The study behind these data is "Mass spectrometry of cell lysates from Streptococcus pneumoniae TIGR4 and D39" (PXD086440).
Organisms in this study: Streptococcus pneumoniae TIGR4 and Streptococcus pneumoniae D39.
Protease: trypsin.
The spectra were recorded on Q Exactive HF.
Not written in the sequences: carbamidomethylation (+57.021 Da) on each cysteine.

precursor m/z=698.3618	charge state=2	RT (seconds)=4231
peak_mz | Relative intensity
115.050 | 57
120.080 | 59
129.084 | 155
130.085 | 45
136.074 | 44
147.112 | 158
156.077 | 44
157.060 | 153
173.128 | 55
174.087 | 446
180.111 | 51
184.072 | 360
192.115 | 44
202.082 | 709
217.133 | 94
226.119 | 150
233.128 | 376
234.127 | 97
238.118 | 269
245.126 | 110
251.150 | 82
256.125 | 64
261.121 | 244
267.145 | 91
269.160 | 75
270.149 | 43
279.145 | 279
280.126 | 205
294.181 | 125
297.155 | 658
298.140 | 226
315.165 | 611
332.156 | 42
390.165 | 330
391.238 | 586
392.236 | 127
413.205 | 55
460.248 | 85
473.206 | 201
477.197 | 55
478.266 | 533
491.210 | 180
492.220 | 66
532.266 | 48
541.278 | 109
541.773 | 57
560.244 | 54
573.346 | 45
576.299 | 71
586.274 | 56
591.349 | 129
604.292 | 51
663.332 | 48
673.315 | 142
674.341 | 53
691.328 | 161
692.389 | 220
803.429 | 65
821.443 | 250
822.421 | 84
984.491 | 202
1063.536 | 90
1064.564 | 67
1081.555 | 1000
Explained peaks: F immonium at 120.08, y1-NH3 at 130.09, Y immonium at 136.07, y1 at 147.11, a2 at 174.09, b2-H2O at 184.07, b2 at 202.08, internal PF-CO at 217.13, internal PY-CO at 233.13, internal PF at 245.13, internal PY at 261.12, y2 at 294.18, b3-H2O at 297.16, b3-NH3 at 298.14, b3 at 315.17, internal PYE at 390.17, y3 at 391.24, y4-H2O at 460.25, y4 at 478.27, internal PYET at 491.21, y9-H2O(2+) at 532.27, y9(2+) at 541.28, y5-H2O at 573.35, y5 at 591.35, internal PYETLS at 691.33, y6 at 692.39, y7-H2O at 803.43, y7 at 821.44, y8 at 984.49, y9-H2O at 1063.54, y9 at 1081.56
Rank 1: NSIPYETLSPFK (confidence 99%)
Mods: none | Share of listed intensity explained: 73% | Bonds covered: 10 of 11 | Source protein: Serine hydroxymethyltransferase (glyA, Q04KR0) | Location: 347-358